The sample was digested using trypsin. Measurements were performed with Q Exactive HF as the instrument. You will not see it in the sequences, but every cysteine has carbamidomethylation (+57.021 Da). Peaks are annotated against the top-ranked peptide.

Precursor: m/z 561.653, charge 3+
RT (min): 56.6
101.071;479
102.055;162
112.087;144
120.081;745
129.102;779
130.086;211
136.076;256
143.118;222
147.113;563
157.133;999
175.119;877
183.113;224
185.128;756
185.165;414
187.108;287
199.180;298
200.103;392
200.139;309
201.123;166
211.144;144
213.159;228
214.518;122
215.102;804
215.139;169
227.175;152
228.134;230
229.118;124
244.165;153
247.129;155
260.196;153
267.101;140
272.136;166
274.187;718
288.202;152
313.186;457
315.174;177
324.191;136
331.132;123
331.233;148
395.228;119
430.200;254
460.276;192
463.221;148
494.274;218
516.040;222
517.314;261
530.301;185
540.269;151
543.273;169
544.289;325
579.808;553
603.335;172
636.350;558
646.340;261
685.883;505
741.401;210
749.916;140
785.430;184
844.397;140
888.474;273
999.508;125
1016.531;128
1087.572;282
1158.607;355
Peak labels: y1 (147.11) | y2 (260.20) | y3 (331.23) | y4 (460.28) | y6 (646.34) | y8 (888.47) | y9 (1016.53) | y10 (1087.57) | y10 2+ (544.29) | y11 (1158.61) | y11 2+ (579.81) | y12 2+ (636.35) | y13 2+ (685.88) | y14 2+ (749.92) | y15 2+ (785.43) | b2 (185.13) | b3 (313.19) | y1-H2O (129.10) | y1-NH3 (130.09) | y9-NH3 (999.51) | y14-NH3 2+ (741.40) | b4-NH3 (395.23) | b12-H2O 2+ (603.34) | a2 (157.13) | int VL-CO (185.17) | int AQ (200.10) | int KA (200.14) | int VL (213.16) | int QV (228.13) | immonium Q (101.07) | immonium E (102.06)
Possible identities:
- LAQVLAAQNKADEALK, 0.99
PTMs: none; Monoisotopic mass: 1681.9363 Da; Intensity explained: 56%; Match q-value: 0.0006